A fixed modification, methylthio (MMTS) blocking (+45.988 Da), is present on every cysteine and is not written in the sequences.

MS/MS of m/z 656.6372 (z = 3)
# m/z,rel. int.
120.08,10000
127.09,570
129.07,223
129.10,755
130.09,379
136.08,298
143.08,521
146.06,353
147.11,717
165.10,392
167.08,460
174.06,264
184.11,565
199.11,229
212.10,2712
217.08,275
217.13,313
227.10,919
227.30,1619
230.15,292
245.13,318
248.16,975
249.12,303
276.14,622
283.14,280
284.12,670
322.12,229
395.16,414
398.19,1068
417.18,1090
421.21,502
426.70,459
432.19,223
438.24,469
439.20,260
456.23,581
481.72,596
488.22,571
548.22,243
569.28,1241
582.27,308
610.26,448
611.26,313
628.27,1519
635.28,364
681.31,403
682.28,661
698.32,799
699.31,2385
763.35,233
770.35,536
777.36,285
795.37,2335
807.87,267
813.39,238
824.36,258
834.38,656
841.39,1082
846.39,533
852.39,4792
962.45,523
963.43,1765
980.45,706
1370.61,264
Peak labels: y1 +K at 147.11 | y2 +T at 248.16 | y3 +W(kyn) at 438.24 | y4 +M at 569.28 | y5 +E at 698.32 | y6 +P at 795.37 | y6(2+) at 398.19 | y7 +G at 852.39 | y7(2+) at 426.70 | y8 +Q at 980.45 | y12 at 1370.61 | y14(2+) +PF at 807.87 | b2 +AA at 143.08 | b8 at 770.35 | b9 +A at 841.39 | y1-H2O at 129.10 | y1-NH3 at 130.09 | y2-H2O at 230.15 | y3-NH3 at 421.21 | y4-H2O(2+) at 276.14 | y6-H2O at 777.36 | y7-H2O at 834.38 | y8-H2O at 962.45 | y8-NH3 at 963.43 | y8-H2O(2+) at 481.72 | b9-NH3 at 824.36 | a9 at 813.39 | int. PN-CO at 184.11 | int. PE-CO at 199.11 | int. PN at 212.10 | int. PF-CO at 217.13 | int. PE at 227.10 | int. PF at 245.13 | int. APN at 283.14 | int. GPE at 284.12 | int. MW(kyn) at 322.12 | int. PFGD at 417.18 | int. PNPF at 456.23 | int. PFGDA at 488.22 | int. PEMW(kyn) at 548.22 | int. PNPFGD at 628.27 | int. PFGDAF at 635.28 | imm F at 120.08
Best match: AAPNPFGDAFQGPEMW(kyn)TK
Confidence: probable, 90%
Molecular formula: C89H126N22O27S
Precursor error: +0.7 ppm
Matched intensity: 80%
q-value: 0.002
Measured neutral mass: 1966.890 Da
Residues the ladder does not order: P3-N4, P5-F6, G7-D8

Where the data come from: The analysed material came from Arabidopsis thaliana. Recorded for this sample: strain: Col-0; material: seedlings, 7-day-old; extract: streptavidin pull-down of biotinylated proteins, on-bead trypsin digest. Digestion protease: trypsin. Precursors were fragmented using HCD; instrument: Orbitrap Exploris 480.